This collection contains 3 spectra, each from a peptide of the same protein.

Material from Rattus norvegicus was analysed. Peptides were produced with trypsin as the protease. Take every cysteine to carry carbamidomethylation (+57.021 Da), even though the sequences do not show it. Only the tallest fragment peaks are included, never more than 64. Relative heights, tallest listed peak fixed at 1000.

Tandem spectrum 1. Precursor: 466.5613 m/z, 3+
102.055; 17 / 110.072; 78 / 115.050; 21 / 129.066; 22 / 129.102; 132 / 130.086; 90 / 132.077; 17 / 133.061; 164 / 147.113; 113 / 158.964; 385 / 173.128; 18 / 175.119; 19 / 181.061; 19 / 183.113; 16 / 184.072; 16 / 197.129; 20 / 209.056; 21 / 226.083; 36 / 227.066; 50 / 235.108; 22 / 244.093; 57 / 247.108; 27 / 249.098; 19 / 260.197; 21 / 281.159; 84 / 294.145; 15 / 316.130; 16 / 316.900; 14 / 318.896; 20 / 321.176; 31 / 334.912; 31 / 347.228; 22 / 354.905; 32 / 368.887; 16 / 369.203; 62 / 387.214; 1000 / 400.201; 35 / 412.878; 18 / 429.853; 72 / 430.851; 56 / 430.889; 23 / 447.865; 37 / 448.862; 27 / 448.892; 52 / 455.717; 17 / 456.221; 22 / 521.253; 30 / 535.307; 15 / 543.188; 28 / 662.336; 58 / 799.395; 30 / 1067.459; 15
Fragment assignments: 147.113 [y1 +K], 260.197 [y2 +I], 347.228 [y3 +S], 662.336 [y6 +GEE], 799.395 [y7 +H], 400.201 [y7++], 521.253 [y9++ +NQ], 244.093 [b2 +DQ], 129.102 [y1-H2O], 130.086 [y1-NH3], 455.717 [y8-NH3++], 226.083 [b2-H2O], 227.066 [b2-NH3], 102.055 [Imm-E], 110.072 [Imm-H]
Leading candidate: DQLNQHGEESIK - 0.99

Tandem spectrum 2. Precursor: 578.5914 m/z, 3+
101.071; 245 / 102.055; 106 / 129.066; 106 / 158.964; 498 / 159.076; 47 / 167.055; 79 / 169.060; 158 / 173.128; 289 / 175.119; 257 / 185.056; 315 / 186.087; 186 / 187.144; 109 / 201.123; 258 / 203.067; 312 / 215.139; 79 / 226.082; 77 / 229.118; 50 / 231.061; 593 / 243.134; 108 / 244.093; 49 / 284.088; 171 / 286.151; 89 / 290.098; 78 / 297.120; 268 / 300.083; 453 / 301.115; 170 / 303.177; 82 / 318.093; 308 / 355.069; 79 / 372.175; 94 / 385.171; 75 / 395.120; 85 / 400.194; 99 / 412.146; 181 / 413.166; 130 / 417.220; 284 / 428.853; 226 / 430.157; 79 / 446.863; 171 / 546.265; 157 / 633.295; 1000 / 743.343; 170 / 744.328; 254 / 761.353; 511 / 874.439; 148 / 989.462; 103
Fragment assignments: 175.119 [y1 +R], 303.177 [y2 +Q], 417.220 [y3 +N], 546.265 [y4 +E], 633.295 [y5 +S], 761.353 [y6 +Q], 874.439 [y7 +L], 989.462 [y8 +D], 231.061 [b2 +DD], 318.093 [b3 +S], 286.151 [y2-NH3], 400.194 [y3-NH3], 743.343 [y6-H2O], 744.328 [y6-NH3], 372.175 [y6-H2O++], 300.083 [b3-H2O], 413.166 [b4-H2O], 203.067 [a2], 290.098 [a3], 173.128 [internal-SL-CO], 186.087 [internal-GQ], 201.123 [internal-SL], 215.139 [internal-LE-CO], 229.118 [internal-DL], 243.134 [internal-LE], 244.093 [internal-QD], 301.115 [internal-GQD], 430.157 [internal-EGQD], 101.071 [Imm-Q], 102.055 [Imm-E]
Leading candidate: DDSLEGQDLQSENQR - 0.99

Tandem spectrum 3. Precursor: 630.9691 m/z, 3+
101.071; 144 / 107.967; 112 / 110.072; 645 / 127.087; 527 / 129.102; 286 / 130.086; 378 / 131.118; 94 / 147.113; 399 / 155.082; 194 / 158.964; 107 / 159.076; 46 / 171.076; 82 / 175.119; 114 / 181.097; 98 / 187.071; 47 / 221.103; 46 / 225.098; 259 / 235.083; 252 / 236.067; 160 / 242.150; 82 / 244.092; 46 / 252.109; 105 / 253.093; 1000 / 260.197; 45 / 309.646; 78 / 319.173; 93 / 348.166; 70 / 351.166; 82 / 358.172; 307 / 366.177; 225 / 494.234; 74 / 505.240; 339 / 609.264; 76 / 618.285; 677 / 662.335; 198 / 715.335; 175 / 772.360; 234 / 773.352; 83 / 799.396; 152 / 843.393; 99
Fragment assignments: 147.113 [y1 +K], 260.197 [y2 +I], 662.335 [y6], 799.396 [y7 +H], 253.093 [b2 +N[+0.9840]H], 366.177 [b3 +L], 494.234 [b4 +Q], 609.264 [b5 +D], 129.102 [y1-H2O], 130.086 [y1-NH3], 235.083 [b2-H2O], 236.067 [b2-NH3], 348.166 [b3-H2O], 225.098 [a2], 159.076 [internal-GE-CO], 187.071 [internal-GE], 242.150 [internal-LQ], 244.092 [internal-QD], 101.071 [Imm-Q], 110.072 [Imm-H]
Leading candidate: N[+0.9840]HLQDQLNQHGEESIK - 0.98

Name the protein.
Lipoprotein(a) like 2, pseudogene (Lpal2, D3ZVB6).

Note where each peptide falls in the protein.
NHLQDQLNQHGEESIK (59-74), DQLNQHGEESIK (63-74), DDSLEGQDLQSENQR (90-104).

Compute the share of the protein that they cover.
The covered part amounts to 31 of 166 residues (19%).